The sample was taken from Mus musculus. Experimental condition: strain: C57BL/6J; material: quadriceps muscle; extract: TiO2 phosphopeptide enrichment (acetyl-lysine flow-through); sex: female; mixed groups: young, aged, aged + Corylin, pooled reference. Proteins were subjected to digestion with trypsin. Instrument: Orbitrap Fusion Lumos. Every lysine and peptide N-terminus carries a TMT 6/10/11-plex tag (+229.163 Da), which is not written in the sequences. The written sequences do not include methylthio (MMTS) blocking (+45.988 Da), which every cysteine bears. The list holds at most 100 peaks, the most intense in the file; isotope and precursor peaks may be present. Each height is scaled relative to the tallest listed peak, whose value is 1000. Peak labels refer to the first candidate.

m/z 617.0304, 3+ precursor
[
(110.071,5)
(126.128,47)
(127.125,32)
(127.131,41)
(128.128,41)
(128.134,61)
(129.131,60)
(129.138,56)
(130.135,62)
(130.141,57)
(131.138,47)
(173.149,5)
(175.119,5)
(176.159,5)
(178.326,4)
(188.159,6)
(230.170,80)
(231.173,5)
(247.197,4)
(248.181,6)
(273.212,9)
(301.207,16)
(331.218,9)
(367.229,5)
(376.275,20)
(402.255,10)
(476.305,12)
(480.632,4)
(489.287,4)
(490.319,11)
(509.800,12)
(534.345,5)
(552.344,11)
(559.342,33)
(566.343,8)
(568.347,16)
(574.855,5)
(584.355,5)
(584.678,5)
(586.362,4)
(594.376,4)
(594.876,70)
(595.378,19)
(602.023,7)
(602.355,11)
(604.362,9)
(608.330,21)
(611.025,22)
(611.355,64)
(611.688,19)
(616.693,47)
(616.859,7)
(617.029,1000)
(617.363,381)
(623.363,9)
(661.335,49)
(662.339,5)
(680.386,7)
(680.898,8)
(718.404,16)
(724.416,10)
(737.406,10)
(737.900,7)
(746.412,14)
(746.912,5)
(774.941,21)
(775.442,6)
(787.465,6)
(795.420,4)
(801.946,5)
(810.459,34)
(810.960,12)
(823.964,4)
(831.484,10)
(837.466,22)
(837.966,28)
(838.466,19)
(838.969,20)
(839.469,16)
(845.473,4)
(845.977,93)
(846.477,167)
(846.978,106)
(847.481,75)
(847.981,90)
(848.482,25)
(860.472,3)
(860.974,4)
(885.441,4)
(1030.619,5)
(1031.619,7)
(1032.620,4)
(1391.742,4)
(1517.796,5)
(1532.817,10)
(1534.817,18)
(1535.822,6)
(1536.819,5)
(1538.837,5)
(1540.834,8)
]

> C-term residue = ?
Lysine (K).

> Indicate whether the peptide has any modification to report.
None.

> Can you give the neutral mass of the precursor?
Taking the proton mass 1.00728 off the m/z and then multiplying by 3 gives 1848.069 Da.

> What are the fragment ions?
376.28: y1 +K, 490.32: y2 +N, 604.36: y3 +N, 718.40: y4 +N, 831.48: y5 +L, 594.88: y6++ +K, 680.90: y8++ +GD, 724.42: y9++ +S, 774.94: y10++ +T, 301.21: b1 +A, 402.26: b2 +T, 489.29: b3 +S, 661.34: b5 +GD, 509.80: b6++ +K, 566.34: b7++ +L, 623.36: b8++ +N, 680.39: b9++ +N, 737.41: b10++ +N, 586.36: y6-NH3++, 273.21: a1, 611.03: precursor-H2O+++, 611.36: precursor-NH3+++, 617.03: precursor+++, 230.17: intact tag, 126.13: reporter ion, 127.13: reporter ion, 127.13: reporter ion, 128.13: reporter ion, 128.13: reporter ion, 129.13: reporter ion, 129.14: reporter ion, 130.14: reporter ion, 130.14: reporter ion, 131.14: reporter ion, 231.17: intact tag isotope, 595.38: y6++ isotope, 611.69: precursor-NH3+++ isotope, 617.36: precursor+++ isotope, 662.34: b5 isotope, 775.44: y10++ isotope

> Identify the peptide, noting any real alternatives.
ATSGDKLNNNK - firm

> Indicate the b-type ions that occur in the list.
b1, b2, b3, b5, b6, b7, b8, b9 and b10.

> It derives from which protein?
Disintegrin and metalloproteinase domain-containing protein 10 (Adam10, O35598), residues 422 to 432.